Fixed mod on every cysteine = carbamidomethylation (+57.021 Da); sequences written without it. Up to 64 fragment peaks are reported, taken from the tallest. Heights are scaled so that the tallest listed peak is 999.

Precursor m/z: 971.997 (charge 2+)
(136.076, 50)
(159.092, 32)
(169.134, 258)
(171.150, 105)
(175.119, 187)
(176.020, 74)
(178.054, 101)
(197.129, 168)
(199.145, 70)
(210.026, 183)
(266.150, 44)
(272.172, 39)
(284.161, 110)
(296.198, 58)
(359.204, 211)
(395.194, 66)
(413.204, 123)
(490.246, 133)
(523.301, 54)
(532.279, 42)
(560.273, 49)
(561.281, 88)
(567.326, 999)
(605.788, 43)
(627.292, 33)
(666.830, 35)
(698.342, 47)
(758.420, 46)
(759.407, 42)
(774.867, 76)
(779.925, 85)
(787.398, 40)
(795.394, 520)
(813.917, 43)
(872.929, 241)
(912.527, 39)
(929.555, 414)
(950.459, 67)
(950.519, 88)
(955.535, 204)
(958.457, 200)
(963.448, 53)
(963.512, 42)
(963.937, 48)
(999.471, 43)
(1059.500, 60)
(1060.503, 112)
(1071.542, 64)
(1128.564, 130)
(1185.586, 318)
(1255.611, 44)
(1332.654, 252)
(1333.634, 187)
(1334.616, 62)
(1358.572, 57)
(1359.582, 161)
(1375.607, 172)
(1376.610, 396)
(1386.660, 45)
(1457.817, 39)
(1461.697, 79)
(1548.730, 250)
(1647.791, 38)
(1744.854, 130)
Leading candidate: VVPVSEFGGLYPHAMPSR
Posterior probability: 99%
Mods: none
Molecular formula: C89H135N23O24S
Calculated monoisotopic mass: 1941.9771 Da
Share of listed intensity explained: 49%
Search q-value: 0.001
Source protein: 2-methylcitrate dehydratase (prpD, A0A0S4KNH1)
Taxon: Candidatus Nitrospira
Order taken from the database: P16-S17
Assigned peaks:
795.394 → y7+
1185.586 → y11+
169.134 → int(VP-CO)
1332.654 → y12+
1548.730 → y14+
872.929 → y16++
359.204 → y3+
958.457 → y8+
175.119 → y1+
197.129 → int(VP)
490.246 → y4+
1744.854 → y16+
1128.564 → y10+
413.204 → int(PVSE)
284.161 → int(PVS)
171.150 → a2+
561.281 → y5+
1461.697 → y13+
774.867 → y14++
199.145 → b2+
1071.542 → y9+
296.198 → b3+
136.076 → Imm-Y
560.273 → int(PVSEF)
698.342 → y6+
266.150 → int(PVS-H2O)
1647.791 → y15+
666.830 → y12++

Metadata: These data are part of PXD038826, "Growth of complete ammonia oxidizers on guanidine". Species sampled: Candidatus Nitrospira inopinata. The peptides result from digestion with trypsin. Which instrument and fragmentation? Q Exactive HF and HCD.